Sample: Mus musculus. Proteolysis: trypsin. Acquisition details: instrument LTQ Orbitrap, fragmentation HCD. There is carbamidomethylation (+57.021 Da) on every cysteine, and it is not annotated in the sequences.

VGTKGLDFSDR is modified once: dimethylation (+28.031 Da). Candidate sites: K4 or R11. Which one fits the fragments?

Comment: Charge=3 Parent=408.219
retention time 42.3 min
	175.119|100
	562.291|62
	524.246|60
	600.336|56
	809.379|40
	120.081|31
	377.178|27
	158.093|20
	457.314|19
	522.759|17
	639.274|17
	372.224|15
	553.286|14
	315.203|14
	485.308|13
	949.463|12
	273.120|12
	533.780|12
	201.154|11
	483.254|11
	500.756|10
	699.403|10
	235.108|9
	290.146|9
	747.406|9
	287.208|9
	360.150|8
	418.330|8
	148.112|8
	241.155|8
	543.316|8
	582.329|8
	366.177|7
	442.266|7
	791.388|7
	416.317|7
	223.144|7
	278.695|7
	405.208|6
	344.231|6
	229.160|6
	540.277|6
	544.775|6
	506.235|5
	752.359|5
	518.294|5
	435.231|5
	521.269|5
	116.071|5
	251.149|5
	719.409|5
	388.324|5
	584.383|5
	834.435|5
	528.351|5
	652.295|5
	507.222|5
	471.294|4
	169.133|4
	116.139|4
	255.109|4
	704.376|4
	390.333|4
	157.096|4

What is seen for y1 at 175.119, y4 at 524.246 and y7 at 809.379 fits K4 and does not fit R11. The residue carrying it is K4: VGTK(me2)GLDFSDR.

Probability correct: 90%
Peak assignments:
| m/z | ion |
|---|---|
| 175.119 | y1 |
| 562.291 | y10²⁺ |
| 524.246 | y4 |
| 809.379 | y7 |
| 120.081 | imm(F) |
| 377.178 | y3 |
| 158.093 | y1-NH3 |
| 639.274 | y5 |
| 372.224 | GTK(me2)G internal |
| 553.286 | y10-H2O²⁺ |
| 315.203 | GTK(me2) internal |
| 273.120 | y2-NH3 |
| 533.780 | y9²⁺ |
| 483.254 | y8²⁺ |
| 699.403 | b7 |
| 235.108 | FS internal |
| 290.146 | y2 |
| 360.150 | y3-NH3 |
| 442.266 | K(me2)GLD internal |
| 506.235 | y4-H2O |
| 752.359 | y6 |
| 507.222 | y4-NH3 |
| 471.294 | b5 |
| 157.096 | b2 |